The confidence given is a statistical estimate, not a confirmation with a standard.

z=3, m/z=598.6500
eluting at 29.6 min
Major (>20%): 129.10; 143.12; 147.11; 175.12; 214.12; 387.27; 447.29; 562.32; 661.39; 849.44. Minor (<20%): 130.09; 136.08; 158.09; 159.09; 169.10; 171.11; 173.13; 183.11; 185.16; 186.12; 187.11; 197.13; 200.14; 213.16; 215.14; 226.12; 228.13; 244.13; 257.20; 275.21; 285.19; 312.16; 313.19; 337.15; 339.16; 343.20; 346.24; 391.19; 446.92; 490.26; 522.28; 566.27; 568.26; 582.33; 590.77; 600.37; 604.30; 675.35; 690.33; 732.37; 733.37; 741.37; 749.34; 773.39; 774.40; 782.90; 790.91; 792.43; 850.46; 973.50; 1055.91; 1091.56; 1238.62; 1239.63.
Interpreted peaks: 147.11 y1, 275.21 y2, 346.24 y3, 447.29 y4, 562.32 y5, 661.39 y6, 792.43 y7, 849.44 y8, 1091.56 y10, 1238.62 y11, 741.37 y13^2, 790.91 y14^2, 214.12 b2, 313.19 b3, 129.10 y1-H2O, 130.09 y1-NH3, 257.20 y2-H2O, 675.35 y12-NH3^2, 732.37 y13-H2O^2, 186.12 a2, 285.19 a3, 343.20 VDK internal, 1239.63 y11 isotope
Best hit: [Carbamyl]-GLVDKFNQGMVDTAKK, 90%
PTMs: carbamylation on the N-terminus
Molecular formula: C77H128N22O25S
Theoretical neutral mass: 1792.9142 Da
Precursor mass error: +7.8 ppm
Explained intensity: 55%
Protein match: Protein disulfide isomerase CRELD2 (CRELD2, Q6UXH1)
Protein positions: 36-51
Protein's organism: Homo sapiens
Measured neutral mass: 1792.928 Da

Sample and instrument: The sample was obtained from Homo sapiens. Recorded for this sample: material: lung tissue; clinical group: lung squamous cell carcinoma tumor; method: label-free LC-MS/MS, Q Exactive, basic reversed-phase fractionation; fraction: bRPLC fraction 12. The digesting enzyme was trypsin. Fragmentation mode: HCD.